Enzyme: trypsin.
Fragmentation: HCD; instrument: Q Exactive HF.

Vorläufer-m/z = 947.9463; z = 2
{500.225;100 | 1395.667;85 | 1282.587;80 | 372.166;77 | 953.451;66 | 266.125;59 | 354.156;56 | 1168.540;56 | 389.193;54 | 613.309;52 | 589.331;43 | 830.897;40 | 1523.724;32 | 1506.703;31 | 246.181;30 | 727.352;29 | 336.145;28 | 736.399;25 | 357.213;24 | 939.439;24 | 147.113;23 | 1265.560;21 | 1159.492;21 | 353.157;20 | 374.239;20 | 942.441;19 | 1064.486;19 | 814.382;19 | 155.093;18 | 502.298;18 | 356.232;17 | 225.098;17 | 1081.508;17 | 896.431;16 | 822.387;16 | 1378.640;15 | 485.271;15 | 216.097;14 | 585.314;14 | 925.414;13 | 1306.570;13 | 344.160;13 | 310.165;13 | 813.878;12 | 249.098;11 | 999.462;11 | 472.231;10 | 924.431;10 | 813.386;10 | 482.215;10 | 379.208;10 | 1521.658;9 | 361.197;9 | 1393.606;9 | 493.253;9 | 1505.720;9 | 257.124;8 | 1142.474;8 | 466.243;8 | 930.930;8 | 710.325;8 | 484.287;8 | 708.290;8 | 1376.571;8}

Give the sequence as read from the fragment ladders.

Precursor at m/z 947.9463 and 2+, hence neutral mass 1893.878 Da.

With water plus a proton (19.018) as the starting point, the y ladder from the C-terminus reads:
y1 147.113: +128.095 = K
y2 246.181: +99.068 = V
y3 374.239: +128.058 = Q
y4 502.298: +128.059 = Q
y5 589.331: +87.033 = S
y6 736.399: +147.068 = F
y7 896.431: +160.032 = C(+57.02)
y8 953.451: +57.020 = G
y9 1081.508: +128.057 = Q
y10 1168.540: +87.032 = S
y11 1282.587: +114.047 = N
y12 1395.667: +113.080 = L/I
y13 1523.724: +128.057 = Q
From the final y ion to the whole peptide (MH+): 371.16 = unidentified residues

From the N-terminus, the b series, with one proton (1.007) as its origin:
b ion 372.166: +371.159 = unidentified residues
b ion 500.225: +128.059 = Q
b ion 613.309: +113.084 = L/I
b ion 727.352: +114.043 = N
b ion 814.382: +87.030 = S
b ion 942.441: +128.059 = Q
b ion 999.462: +57.021 = G
b ion 1159.492: +160.030 = C(+57.02)
b ion 1306.570: +147.078 = F
b ion 1393.606: +87.036 = S
b ion 1521.658: +128.052 = Q
Delta (MH+ - H2O - last b): 355.22 = unidentified residues

So far the sequence reads [gap 371.159]QLNSQGC(+57.02)FSQQVK, with masses in place of the unread parts. Mass does not tell L from I, so L stands for either.

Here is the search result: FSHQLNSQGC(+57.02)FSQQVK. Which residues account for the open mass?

371.159 Da is FSH, whose residues add up to 371.159.
Calculated mass 1893.879 Da; observed 1893.878 Da.

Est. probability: 99%
Explained peaks:
  147.113 y1
  216.097 int SQ
  225.098 int SH
  246.181 y2
  257.124 int QQ
  266.125 int HQ
  353.157 int SHQ
  354.156 b3-H2O
  356.232 y3-H2O
  357.213 y3-NH3
  372.166 b3
  374.239 y3
  379.208 int HQL
  466.243 int SHQL
  472.231 a4
  482.215 b4-H2O
  484.287 y4-H2O
  485.271 y4-NH3
  493.253 int HQLN
  500.225 b4
  502.298 y4
  585.314 a5
  589.331 y5
  613.309 b5
  710.325 b6-NH3
  727.352 b6
  736.399 y6
  814.382 b7
  822.387 y14-NH3(2+)
  830.897 y14(2+)
  896.431 y7
  924.431 b8-H2O
  925.414 b8-NH3
  939.439 precursor-NH3(2+)
  942.441 b8
  953.451 y8
  999.462 b9
  1064.486 y9-NH3
  1081.508 y9
  1142.474 b10-NH3
  1159.492 b10
  1168.540 y10
  1265.560 y11-NH3
  1282.587 y11
  1306.570 b11
  1376.571 b12-NH3
  1378.640 y12-NH3
  1393.606 b12
  1395.667 y12
  1505.720 y13-H2O
  1506.703 y13-NH3
  1521.658 b13
  1523.724 y13